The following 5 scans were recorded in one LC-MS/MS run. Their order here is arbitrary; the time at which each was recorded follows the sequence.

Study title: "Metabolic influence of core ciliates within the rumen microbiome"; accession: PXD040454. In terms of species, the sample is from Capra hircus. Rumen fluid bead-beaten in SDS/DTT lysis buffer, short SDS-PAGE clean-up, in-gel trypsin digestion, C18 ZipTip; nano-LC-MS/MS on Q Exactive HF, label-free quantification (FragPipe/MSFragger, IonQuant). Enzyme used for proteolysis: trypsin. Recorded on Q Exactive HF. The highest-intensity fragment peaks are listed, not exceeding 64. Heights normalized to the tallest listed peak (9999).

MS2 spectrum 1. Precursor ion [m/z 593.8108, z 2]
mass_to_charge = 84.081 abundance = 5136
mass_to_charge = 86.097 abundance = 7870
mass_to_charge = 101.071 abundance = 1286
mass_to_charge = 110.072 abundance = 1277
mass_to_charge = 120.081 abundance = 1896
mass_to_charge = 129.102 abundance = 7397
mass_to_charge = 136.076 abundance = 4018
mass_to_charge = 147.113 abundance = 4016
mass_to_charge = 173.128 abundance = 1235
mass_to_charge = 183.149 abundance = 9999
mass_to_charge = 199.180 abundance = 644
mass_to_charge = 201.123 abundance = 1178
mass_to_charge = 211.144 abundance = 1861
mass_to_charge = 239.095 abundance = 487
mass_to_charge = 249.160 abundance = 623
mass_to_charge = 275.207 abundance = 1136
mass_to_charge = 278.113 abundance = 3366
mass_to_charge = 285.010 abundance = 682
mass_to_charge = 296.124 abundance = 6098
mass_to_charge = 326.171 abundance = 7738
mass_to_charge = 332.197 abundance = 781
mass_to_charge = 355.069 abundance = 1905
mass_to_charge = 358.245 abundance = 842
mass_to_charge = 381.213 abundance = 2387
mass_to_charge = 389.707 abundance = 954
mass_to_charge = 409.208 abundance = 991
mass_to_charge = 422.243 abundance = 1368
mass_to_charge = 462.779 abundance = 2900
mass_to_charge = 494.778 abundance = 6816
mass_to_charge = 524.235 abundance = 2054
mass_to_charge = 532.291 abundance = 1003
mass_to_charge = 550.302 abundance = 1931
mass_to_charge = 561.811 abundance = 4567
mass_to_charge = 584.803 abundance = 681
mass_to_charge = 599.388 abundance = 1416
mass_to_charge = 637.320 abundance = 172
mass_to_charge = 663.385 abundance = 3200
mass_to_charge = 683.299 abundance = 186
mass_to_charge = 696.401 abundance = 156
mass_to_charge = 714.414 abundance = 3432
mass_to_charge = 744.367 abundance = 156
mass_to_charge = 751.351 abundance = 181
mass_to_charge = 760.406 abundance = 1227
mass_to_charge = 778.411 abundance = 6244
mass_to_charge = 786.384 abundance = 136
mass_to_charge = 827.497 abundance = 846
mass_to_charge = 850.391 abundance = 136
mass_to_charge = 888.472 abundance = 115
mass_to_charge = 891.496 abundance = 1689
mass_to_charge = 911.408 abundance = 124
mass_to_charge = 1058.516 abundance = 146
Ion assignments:
- 147.113: y1 +K
- 275.207: y2 +K
- 422.243: y3 +M(+15.99)
- 550.302: y4 +Q
- 663.385: y5 +L
- 332.197: y5(2+)
- 778.411: y6 +D
- 389.707: y6(2+)
- 891.496: y7 +I
- 494.778: y8(2+) +P
- 296.124: b3 +(-17.03)-QSP
- 409.208: b4 +I
- 524.235: b5 +D
- 637.320: b6 +L
- 129.102: y1-18
- 358.245: y3-64
- 532.291: y4-18
- 599.388: y5-64
- 714.414: y6-64
- 760.406: y6-18
- 827.497: y7-64
- 462.779: y8-64(2+)
- 278.113: b3-18
- 381.213: a4
- 561.811: precursor-64(2+)
- 584.803: precursor-18(2+)
- 183.149: internal PI-28
- 211.144: internal PI
- 326.171: internal PID
- 84.081: imm K-17
- 86.097: imm L/I
- 101.071: imm Q
Peptide candidates:
1. (-17.03)-QSPIDLQM(+15.99)KK	99%
RT (min): 25.7

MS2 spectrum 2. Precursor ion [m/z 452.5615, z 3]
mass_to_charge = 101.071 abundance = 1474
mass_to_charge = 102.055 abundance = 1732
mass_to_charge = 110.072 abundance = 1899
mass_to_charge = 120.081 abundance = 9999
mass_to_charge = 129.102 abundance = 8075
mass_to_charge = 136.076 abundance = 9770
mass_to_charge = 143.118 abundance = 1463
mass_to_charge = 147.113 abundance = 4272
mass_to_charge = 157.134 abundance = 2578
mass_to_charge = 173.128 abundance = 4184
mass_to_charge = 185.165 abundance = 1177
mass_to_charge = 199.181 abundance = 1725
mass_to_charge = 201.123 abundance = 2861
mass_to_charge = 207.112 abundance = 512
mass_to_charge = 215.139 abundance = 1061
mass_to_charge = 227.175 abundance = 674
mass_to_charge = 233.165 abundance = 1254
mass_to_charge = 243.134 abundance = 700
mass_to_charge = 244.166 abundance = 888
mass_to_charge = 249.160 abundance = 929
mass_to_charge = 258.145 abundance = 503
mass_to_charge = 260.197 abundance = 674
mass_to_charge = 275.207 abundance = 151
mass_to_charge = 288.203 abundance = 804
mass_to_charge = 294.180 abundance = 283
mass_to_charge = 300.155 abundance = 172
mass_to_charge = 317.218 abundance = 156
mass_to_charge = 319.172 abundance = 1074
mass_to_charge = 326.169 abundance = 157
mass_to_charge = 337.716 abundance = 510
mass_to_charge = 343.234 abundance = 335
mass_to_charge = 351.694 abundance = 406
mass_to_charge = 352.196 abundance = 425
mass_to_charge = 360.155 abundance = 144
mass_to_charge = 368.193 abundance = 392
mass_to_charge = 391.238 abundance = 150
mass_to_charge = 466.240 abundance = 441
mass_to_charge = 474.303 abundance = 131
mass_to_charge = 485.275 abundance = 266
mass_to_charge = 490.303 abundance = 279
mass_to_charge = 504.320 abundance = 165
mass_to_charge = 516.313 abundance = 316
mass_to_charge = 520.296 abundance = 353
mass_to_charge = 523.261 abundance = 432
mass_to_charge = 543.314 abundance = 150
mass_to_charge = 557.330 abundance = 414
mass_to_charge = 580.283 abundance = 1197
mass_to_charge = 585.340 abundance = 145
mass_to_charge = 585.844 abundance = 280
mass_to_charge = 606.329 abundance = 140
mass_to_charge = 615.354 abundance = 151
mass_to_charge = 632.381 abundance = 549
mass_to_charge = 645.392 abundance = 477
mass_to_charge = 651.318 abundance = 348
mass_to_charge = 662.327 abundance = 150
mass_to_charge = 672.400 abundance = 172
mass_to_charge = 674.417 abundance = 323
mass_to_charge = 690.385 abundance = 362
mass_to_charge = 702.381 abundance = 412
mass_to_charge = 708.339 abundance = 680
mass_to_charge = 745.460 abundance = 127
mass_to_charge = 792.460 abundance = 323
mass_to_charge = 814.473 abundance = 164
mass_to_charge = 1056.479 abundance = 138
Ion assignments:
- 319.172: y3 +GSR
- 466.240: y4 +F
- 523.261: y5 +G
- 580.283: y6 +G
- 651.318: y7 +A
- 326.169: y7(2+)
- 708.339: y8 +G
- 1056.479: y12
- 485.275: b6
- 258.145: internal SLG
- 120.081: imm F
- 136.076: imm Y
Peptide candidates:
1. VSLGGAYGAGGFGSR	99%
RT (min): 36.5

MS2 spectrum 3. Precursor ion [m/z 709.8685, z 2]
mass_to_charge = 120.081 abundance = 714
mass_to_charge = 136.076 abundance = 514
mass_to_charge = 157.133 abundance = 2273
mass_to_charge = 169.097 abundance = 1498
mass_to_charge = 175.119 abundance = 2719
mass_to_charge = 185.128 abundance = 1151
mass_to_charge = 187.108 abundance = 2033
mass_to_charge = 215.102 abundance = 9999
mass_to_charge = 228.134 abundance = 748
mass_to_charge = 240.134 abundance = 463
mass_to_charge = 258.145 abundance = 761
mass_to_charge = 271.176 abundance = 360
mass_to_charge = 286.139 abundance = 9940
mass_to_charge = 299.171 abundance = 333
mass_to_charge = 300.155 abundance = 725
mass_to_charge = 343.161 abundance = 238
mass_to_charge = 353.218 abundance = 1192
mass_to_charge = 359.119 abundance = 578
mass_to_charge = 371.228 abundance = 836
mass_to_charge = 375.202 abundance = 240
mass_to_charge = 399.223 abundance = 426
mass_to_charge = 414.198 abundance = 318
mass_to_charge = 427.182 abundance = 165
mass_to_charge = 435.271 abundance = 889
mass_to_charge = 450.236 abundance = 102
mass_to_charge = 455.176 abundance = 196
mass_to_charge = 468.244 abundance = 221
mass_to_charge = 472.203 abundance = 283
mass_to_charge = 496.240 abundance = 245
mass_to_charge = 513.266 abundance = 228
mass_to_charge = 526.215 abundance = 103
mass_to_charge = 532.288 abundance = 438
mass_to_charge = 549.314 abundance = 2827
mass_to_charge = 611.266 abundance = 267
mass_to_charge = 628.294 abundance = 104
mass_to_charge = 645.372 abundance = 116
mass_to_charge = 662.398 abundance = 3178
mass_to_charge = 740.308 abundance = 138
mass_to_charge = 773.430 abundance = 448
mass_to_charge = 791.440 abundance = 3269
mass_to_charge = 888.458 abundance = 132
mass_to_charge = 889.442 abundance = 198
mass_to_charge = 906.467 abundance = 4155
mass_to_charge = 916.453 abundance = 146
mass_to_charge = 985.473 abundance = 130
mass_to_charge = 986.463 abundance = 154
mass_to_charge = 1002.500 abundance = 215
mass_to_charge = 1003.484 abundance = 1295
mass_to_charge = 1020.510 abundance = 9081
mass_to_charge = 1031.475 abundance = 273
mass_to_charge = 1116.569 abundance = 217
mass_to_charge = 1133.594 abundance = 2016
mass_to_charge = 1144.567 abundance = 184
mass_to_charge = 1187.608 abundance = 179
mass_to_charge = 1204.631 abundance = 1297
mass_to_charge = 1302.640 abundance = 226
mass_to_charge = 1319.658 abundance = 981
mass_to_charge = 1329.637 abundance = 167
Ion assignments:
- 175.119: y1 +R
- 435.271: y3 +FL
- 549.314: y4 +N
- 662.398: y5 +I
- 791.440: y6 +E
- 906.467: y7 +D
- 1020.510: y8 +N
- 1133.594: y9 +L
- 1204.631: y10 +A
- 1319.658: y11 +D
- 215.102: b2 +VD
- 286.139: b3 +A
- 399.223: b4 +L
- 513.266: b5 +N
- 628.294: b6 +D
- 271.176: y2-17
- 532.288: y4-17
- 645.372: y5-17
- 773.430: y6-18
- 888.458: y7-18
- 889.442: y7-17
- 1002.500: y8-18
- 1003.484: y8-17
- 1116.569: y9-17
- 1187.608: y10-17
- 1302.640: y11-17
- 496.240: b5-17
- 611.266: b6-17
- 740.308: b7-17
- 187.108: a2
- 258.145: a3
- 371.228: a4
- 157.133: internal AL-28
- 185.128: internal AL
- 228.134: internal LN
- 299.171: internal ALN
- 300.155: internal DAL
- 343.161: internal LND
- 359.119: internal NDE
- 375.202: internal INF
- 414.198: internal DALN
- 472.203: internal LNDE
- 120.081: imm F
Peptide candidates:
1. VDALNDEINFLR	99%
RT (min): 61.6

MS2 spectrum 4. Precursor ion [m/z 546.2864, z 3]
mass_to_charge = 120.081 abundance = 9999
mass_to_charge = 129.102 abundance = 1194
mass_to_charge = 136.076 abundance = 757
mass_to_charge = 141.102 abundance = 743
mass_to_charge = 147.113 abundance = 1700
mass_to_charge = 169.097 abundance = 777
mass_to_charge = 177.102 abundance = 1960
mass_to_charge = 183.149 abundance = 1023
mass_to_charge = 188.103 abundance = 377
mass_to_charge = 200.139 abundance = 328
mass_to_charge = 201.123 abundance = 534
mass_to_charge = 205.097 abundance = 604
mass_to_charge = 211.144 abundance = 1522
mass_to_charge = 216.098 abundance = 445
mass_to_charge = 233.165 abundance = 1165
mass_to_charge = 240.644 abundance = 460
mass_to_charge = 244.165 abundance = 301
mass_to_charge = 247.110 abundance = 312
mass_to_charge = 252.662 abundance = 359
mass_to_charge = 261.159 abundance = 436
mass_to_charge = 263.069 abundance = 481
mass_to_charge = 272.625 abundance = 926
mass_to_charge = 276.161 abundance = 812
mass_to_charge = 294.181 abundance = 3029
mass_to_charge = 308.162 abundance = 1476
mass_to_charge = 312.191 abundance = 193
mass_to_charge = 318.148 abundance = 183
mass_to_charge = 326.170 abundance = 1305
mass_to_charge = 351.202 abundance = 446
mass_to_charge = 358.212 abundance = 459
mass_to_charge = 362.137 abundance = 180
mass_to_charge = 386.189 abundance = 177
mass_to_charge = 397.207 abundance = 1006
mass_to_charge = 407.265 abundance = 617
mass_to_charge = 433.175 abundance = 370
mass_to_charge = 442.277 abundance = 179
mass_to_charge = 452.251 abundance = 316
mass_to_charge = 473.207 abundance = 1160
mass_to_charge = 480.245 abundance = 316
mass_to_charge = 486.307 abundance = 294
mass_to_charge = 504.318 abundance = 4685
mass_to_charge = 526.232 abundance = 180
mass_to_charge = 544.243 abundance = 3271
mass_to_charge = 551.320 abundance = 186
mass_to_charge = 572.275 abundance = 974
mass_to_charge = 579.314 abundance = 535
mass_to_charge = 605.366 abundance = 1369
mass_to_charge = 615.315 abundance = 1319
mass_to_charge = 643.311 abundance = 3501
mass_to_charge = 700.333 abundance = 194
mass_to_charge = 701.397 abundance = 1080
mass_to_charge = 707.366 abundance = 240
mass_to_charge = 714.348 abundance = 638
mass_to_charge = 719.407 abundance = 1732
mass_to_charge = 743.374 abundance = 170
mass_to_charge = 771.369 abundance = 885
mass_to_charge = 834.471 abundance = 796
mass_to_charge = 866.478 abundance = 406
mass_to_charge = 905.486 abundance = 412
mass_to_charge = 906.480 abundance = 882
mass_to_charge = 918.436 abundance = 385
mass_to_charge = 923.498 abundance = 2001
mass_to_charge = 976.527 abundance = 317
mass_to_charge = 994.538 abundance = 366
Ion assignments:
- 147.113: y1 +K
- 294.181: y2 +F
- 407.265: y3 +L
- 504.318: y4 +P
- 252.662: y4(2+)
- 605.366: y5 +T
- 719.407: y6 +N
- 866.478: y7 +F
- 923.498: y8 +G
- 994.538: y9 +A
- 169.097: b2 +AP
- 397.207: b4 +LD
- 544.243: b5 +M(+15.99)
- 643.311: b6 +V
- 714.348: b7 +A
- 771.369: b8 +G
- 918.436: b9 +F
- 129.102: y1-18
- 486.307: y4-18
- 701.397: y6-18
- 351.202: y6-18(2+)
- 905.486: y8-18
- 906.480: y8-17
- 976.527: y9-18
- 480.245: b5-64
- 526.232: b5-18
- 579.314: b6-64
- 141.102: a2
- 615.315: a6
- 743.374: a8
- 177.102: internal GF-28
- 183.149: internal PL-28
- 188.103: internal NT-28
- 205.097: internal GF
- 211.144: internal PL
- 216.098: internal NT
- 233.165: internal LF-28
- 247.110: internal M(+15.99)V
- 261.159: internal LF
- 263.069: internal DM(+15.99)
- 312.191: internal TPL
- 318.148: internal M(+15.99)VA
- 326.170: internal PLD
- 358.212: internal PLF
- 362.137: internal DM(+15.99)V
- 433.175: internal DM(+15.99)VA
- 473.207: internal PLDM(+15.99)
- 572.275: internal PLDM(+15.99)V
- 120.081: imm F
Peptide candidates:
1. APLDM(+15.99)VAGFNTPLFK	99%
RT (min): 67.4

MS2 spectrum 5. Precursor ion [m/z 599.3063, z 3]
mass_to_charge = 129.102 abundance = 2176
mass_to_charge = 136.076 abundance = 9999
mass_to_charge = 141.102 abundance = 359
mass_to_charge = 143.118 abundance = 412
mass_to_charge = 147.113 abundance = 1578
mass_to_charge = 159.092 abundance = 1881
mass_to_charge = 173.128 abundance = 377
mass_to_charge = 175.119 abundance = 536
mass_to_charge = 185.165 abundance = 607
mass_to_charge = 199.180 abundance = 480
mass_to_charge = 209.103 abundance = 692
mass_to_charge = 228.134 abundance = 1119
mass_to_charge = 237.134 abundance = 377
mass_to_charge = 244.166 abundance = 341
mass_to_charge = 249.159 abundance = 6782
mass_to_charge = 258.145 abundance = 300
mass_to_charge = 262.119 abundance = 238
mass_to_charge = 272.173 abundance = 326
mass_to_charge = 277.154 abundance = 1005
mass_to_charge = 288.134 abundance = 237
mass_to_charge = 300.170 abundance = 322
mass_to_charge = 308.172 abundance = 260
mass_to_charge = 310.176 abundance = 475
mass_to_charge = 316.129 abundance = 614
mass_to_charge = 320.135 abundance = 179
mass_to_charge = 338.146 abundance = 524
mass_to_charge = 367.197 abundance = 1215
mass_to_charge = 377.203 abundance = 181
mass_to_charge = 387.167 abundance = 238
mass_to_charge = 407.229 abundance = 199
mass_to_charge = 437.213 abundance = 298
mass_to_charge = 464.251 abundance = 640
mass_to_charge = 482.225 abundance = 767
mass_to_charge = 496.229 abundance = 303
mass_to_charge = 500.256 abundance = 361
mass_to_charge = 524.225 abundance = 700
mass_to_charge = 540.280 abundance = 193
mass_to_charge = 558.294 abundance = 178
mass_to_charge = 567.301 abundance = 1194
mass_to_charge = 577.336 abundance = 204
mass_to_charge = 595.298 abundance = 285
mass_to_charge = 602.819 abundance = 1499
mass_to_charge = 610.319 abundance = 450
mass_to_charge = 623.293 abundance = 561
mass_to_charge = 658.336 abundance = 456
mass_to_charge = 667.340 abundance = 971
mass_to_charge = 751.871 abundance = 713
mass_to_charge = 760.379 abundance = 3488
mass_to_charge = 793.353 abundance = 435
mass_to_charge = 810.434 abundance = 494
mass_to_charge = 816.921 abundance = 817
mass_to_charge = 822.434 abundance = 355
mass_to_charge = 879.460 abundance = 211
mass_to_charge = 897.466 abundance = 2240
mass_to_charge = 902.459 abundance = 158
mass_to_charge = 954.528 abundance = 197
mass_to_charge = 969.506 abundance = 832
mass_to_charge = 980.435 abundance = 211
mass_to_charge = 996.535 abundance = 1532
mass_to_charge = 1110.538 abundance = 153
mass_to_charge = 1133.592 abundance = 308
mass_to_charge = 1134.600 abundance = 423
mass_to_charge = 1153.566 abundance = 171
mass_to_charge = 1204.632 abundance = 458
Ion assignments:
- 147.113: y1 +K
- 310.176: y2 +Y
- 367.197: y3 +G
- 482.225: y4 +D
- 610.319: y5 +K
- 810.434: y7 +SL
- 897.466: y8 +S
- 996.535: y9 +V
- 1133.592: y10 +H
- 567.301: y10(2+)
- 1204.632: y11 +A
- 602.819: y11(2+)
- 667.340: y12(2+) +E
- 760.379: y13(2+) +W
- 816.921: y14(2+) +L
- 277.154: b2 +YL
- 129.102: y1-18
- 879.460: y8-18
- 558.294: y10-18(2+)
- 658.336: y12-18(2+)
- 751.871: y13-17(2+)
- 249.159: a2
- 209.103: internal AH
- 237.134: internal HV
- 288.134: internal WE-28
- 300.170: internal LW
- 308.172: internal AHV
- 316.129: internal WE
- 320.135: internal EAH-18
- 338.146: internal EAH
- 387.167: internal WEA
- 437.213: internal EAHV
- 524.225: internal WEAH
- 136.076: imm Y
- 159.092: imm W
- 1134.600: y10 13C
Peptide candidates:
1. YLWEAHVSSLKDGYK	99%
RT (min): 35.0